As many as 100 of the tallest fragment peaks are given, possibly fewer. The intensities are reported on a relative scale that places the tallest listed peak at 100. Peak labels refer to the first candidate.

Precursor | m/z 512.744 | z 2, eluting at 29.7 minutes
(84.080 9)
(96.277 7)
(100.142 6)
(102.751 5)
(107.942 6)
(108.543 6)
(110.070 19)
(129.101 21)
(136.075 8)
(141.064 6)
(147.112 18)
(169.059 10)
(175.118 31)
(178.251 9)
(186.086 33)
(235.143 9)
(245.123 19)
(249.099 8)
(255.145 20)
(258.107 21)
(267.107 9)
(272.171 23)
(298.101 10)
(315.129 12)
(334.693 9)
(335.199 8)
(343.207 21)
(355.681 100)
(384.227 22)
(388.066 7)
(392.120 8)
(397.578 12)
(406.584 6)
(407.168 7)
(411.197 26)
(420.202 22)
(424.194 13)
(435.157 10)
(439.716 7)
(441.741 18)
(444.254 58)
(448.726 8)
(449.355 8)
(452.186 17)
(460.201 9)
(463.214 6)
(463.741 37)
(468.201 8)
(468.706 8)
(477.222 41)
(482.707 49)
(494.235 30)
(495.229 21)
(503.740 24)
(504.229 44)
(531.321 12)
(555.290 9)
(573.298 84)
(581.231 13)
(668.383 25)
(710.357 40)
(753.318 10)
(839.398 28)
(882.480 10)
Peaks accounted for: y1 +R = 175.118 | y2 +P = 272.171 | y3 +A = 343.207 | y4 +T = 444.254 | y5 +E = 573.298 | y6 +H = 710.357 | y6^2 = 355.681 | y7 +E = 839.398 | y7^2 = 420.202 | y8^2 +N = 477.222 | b2 +AN = 186.086 | b3 +E = 315.129 | b4 +H = 452.186 | b5 +E = 581.231 | b7 +TA = 753.318 | y2-NH3 = 255.145 | y5-H2O = 555.290 | y7-H2O^2 = 411.197 | y8-NH3^2 = 468.706 | b2-NH3 = 169.059 | b3-NH3 = 298.101 | b4-NH3 = 435.157 | a4 = 424.194 | precursor-H2O^2 = 503.740 | precursor-NH3^2 = 504.229 | internal EH-H2O = 249.099 | internal EH = 267.107 | immonium H = 110.070
Likeliest peptide: ANEHETAPR [99%]
Modified residues: none
Elemental formula: C41H65N15O16
Bonds covered: 8 of 8
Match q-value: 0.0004
Precursor neutral mass: 1023.473 Da
Termini: one end was not made by the enzyme
Order not shown by the fragments: none

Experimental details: Yeast (Saccharomyces cerevisiae) strains expressing HA-tagged Tom40 or a Tom40-18 variant were compared with a pdr5-deletion strain carrying the empty p426-ADH vector, four replicates each. The design likely probes proteins associated with the mitochondrial outer membrane translocase Tom40. Sample details: organism: Saccharomyces cerevisiae. The peptides result from digestion with trypsin. MS/MS fragmentation: HCD.